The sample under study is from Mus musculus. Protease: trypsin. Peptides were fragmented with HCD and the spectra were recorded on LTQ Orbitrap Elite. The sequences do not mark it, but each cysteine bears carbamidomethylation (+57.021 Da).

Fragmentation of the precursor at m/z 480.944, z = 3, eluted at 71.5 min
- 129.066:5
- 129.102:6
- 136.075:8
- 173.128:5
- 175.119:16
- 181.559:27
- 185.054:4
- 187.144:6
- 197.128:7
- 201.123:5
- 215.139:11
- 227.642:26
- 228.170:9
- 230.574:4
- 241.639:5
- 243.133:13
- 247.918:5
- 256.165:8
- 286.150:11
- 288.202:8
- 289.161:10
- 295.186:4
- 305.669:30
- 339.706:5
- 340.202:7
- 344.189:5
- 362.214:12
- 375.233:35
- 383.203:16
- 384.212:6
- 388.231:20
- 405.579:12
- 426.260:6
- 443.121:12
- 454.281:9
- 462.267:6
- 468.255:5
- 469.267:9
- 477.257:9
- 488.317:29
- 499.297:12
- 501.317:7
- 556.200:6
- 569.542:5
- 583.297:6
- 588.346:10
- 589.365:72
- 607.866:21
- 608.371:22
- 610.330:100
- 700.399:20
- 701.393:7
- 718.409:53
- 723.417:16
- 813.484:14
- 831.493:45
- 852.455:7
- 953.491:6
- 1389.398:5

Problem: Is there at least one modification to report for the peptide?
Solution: The answer is no.

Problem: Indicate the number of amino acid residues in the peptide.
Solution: The peptide has 12 residues.

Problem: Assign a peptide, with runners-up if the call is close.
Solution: REPVQLETLSIR (confidence 99%)

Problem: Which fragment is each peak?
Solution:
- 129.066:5 ?
- 129.102:6 ?
- 136.075:8 ?
- 173.128:5 internal LS-28
- 175.119:16 y1
- 181.559:27 ?
- 185.054:4 ?
- 187.144:6 internal TL-28
- 197.128:7 internal PV
- 201.123:5 internal LS
- 215.139:11 internal TL
- 227.642:26 ?
- 228.170:9 ?
- 230.574:4 ?
- 241.639:5 b4(2+)
- 243.133:13 internal LE
- 247.918:5 ?
- 256.165:8 ?
- 286.150:11 b2
- 288.202:8 y2
- 289.161:10 ?
- 295.186:4 y5(2+)
- 305.669:30 b5(2+)
- 339.706:5 ?
- 340.202:7 ?
- 344.189:5 ?
- 362.214:12 b6(2+)
- 375.233:35 y3
- 383.203:16 b3
- 384.212:6 ?
- 388.231:20 ?
- 405.579:12 ?
- 426.260:6 ?
- 443.121:12 ?
- 454.281:9 ?
- 462.267:6 ?
- 468.255:5 b8-18(2+)
- 469.267:9 ?
- 477.257:9 b8(2+)
- 488.317:29 y4
- 499.297:12 ?
- 501.317:7 ?
- 556.200:6 ?
- 569.542:5 ?
- 583.297:6 ?
- 588.346:10 ?
- 589.365:72 y5
- 607.866:21 ?
- 608.371:22 ?
- 610.330:100 b5
- 700.399:20 y6-18
- 701.393:7 ?
- 718.409:53 y6
- 723.417:16 b6
- 813.484:14 y7-18
- 831.493:45 y7
- 852.455:7 b7
- 953.491:6 ?
- 1389.398:5 ?

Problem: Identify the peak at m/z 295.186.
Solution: You are looking at y5(2+) at m/z 295.186, which corresponds to the last 5 residues (TLSIR), charge 2+.

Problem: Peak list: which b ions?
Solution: b2, b3, b4, b5, b6, b7 and b8.

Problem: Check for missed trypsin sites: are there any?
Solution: 1 (after R1).

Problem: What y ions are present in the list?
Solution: y1, y2, y3, y4, y5, y6 and y7.